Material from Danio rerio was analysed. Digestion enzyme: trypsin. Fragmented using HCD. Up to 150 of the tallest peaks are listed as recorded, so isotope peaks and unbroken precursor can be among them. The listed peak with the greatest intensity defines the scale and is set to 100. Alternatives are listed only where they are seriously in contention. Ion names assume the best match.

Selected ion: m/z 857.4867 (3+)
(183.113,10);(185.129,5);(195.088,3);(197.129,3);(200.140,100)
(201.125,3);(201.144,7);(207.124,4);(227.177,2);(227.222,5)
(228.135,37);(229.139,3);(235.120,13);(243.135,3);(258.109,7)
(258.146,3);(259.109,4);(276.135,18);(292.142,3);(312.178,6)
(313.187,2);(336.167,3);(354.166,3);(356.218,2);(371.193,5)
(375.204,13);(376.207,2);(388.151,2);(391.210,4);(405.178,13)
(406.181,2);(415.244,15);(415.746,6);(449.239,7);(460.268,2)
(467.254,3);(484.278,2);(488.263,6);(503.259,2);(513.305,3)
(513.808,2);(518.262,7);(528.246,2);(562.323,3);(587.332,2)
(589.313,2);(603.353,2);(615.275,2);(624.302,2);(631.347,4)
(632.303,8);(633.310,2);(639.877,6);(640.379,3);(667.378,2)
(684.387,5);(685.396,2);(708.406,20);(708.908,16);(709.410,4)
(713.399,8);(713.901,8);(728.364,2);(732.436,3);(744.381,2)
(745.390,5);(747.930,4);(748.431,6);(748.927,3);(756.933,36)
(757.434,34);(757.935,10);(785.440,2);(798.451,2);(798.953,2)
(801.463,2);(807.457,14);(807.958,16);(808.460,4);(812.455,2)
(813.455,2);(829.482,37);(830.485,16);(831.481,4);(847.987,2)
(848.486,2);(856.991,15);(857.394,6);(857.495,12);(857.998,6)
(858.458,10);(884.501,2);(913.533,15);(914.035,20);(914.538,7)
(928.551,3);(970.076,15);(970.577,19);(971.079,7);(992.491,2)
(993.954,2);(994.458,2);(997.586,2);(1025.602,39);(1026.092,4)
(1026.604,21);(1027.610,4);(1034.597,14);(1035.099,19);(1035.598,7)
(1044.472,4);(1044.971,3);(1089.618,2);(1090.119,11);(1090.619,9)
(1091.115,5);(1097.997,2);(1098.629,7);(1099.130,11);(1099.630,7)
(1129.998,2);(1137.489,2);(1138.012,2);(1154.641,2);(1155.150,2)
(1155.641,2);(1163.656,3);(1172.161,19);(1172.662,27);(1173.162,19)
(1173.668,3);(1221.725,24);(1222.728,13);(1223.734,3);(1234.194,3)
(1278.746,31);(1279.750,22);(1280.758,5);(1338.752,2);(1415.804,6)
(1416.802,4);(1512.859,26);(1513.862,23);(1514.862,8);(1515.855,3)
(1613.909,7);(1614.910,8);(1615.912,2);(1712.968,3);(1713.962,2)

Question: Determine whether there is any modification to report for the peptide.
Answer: None.

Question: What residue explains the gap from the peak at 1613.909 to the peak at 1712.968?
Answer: A difference of 99.059 is observed; it matches valine (V), residue mass 99.068.

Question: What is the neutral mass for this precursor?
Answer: (m/z − 1.00728) × 3 = 2569.438 Da.

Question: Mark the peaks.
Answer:
* 312.178 = y2 +HR
* 449.239 = y3 +H
* 562.323 = y4 +I
* 829.482 = y7 +PGL
* 415.244 = y7++
* 928.551 = y8 +V
* 1025.602 = y9 +P
* 513.305 = y9++
* 1221.725 = y11 +PV
* 1278.746 = y12 +G
* 639.877 = y12++
* 1415.804 = y13 +H
* 708.406 = y13++
* 1512.859 = y14 +P
* 756.933 = y14++
* 1613.909 = y15 +T
* 807.457 = y15++
* 1712.968 = y16 +V
* 913.533 = y17++ +L
* 970.076 = y18++ +L
* 1034.597 = y19++ +E
* 1098.629 = y20++ +Q
* 1172.161 = y21++ +F
* 228.135 = b2 +NI
* 375.204 = b3 +F
* 503.259 = b4 +Q
* 632.303 = b5 +E
* 745.390 = b6 +L
* 812.455 = y7-NH3
* 798.451 = y15-H2O++
* 847.987 = y16-H2O++
* 848.486 = y16-NH3++
* 1089.618 = y20-H2O++
* 1090.119 = y20-NH3++
* 1163.656 = y21-NH3++
* 615.275 = b5-NH3
* 728.364 = b6-NH3
* 200.140 = a2
* 183.113 = internal-VT-H2O
* 195.088 = internal-HG
* 197.129 = internal-PV
* 201.125 = internal-VT
* 207.124 = internal-PH-CO
* 227.177 = internal-LL
* 235.120 = internal-PH
* 243.135 = internal-EL
* 258.109 = internal-QE
* 276.135 = internal-FQ
* 292.142 = internal-PHG
* 336.167 = internal-TPH
* 356.218 = internal-ELL
* 371.193 = internal-QEL
* 391.210 = internal-HGPV
* 405.178 = internal-FQE
* 484.278 = internal-QELL
* 488.263 = internal-PHGPV
* 518.262 = internal-IFQE
* 201.144 = a2 isotope
* 229.139 = b2 isotope
* 376.207 = b3 isotope
* 406.181 = internal-FQE isotope
* 415.746 = y7++ isotope
* 513.808 = y9++ isotope
* 633.310 = b5 isotope
* 640.379 = y12++ isotope
* 708.908 = y13++ isotope
* 709.410 = y13++ 2nd isotope
* 757.434 = y14++ isotope
* 757.935 = y14++ 2nd isotope
* 798.953 = y15-H2O++ isotope
* 807.958 = y15++ isotope
* 808.460 = y15++ 2nd isotope
* 813.455 = y7-NH3 isotope
* 830.485 = y7 isotope
* 831.481 = y7 2nd isotope
* 914.035 = y17++ isotope
* 914.538 = y17++ 2nd isotope
* 970.577 = y18++ isotope
* 971.079 = y18++ 2nd isotope
* 1026.604 = y9 isotope
* 1027.610 = y9 2nd isotope
* 1035.099 = y19++ isotope
* 1035.598 = y19++ 2nd isotope
* 1090.619 = y20-NH3++ isotope
* 1091.115 = y20-NH3++ 2nd isotope
* 1099.130 = y20++ isotope
* 1099.630 = y20++ 2nd isotope
* 1172.662 = y21++ isotope
* 1173.162 = y21++ 2nd isotope
* 1173.668 = y21++ 3rd isotope
* 1222.728 = y11 isotope
* 1223.734 = y11 2nd isotope
* 1279.750 = y12 isotope
* 1280.758 = y12 2nd isotope
* 1416.802 = y13 isotope
* 1513.862 = y14 isotope
* 1514.862 = y14 2nd isotope
* 1515.855 = y14 3rd isotope
* 1614.910 = y15 isotope
* 1615.912 = y15 2nd isotope
* 1713.962 = y16 isotope

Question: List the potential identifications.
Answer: NIFQELLVTPHGPVPVPGLIHHR (confident, 99%)

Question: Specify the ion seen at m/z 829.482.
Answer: It is y7 at m/z 829.482: the last 7 residues (PGLIHHR), charge 1+.